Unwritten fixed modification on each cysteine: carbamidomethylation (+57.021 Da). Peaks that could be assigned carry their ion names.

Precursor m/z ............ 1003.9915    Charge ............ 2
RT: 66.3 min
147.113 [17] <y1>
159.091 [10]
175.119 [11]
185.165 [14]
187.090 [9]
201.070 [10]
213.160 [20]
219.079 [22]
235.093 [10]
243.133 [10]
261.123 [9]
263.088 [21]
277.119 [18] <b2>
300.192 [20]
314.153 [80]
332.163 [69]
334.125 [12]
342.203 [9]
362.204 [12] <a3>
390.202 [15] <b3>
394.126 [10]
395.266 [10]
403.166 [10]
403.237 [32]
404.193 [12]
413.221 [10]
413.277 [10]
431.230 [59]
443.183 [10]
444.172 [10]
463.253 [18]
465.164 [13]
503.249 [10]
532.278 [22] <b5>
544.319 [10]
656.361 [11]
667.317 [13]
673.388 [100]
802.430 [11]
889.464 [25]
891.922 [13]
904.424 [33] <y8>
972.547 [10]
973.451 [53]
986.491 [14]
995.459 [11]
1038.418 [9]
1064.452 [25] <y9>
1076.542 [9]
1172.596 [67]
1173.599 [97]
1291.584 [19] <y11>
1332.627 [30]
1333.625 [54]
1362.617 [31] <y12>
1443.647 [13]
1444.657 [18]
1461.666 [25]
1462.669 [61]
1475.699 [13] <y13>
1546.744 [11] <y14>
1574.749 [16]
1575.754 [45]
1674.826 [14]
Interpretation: FELAAIANLCPETTEEAK
Confidence: high, 99%
Modifications: only the fixed ones | Calculated monoisotopic mass: 2005.9667 Da | Backbone bonds with an ion: 9 of 17 | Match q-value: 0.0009 | Organism: Psylliodes chrysocephalus

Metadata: The sample comes from Psylliodes chrysocephalus. Experimental condition: material: whole body, adult females (pool of 4). Digestion of the proteins employed trypsin. Spectra were recorded on Q Exactive using HCD fragmentation.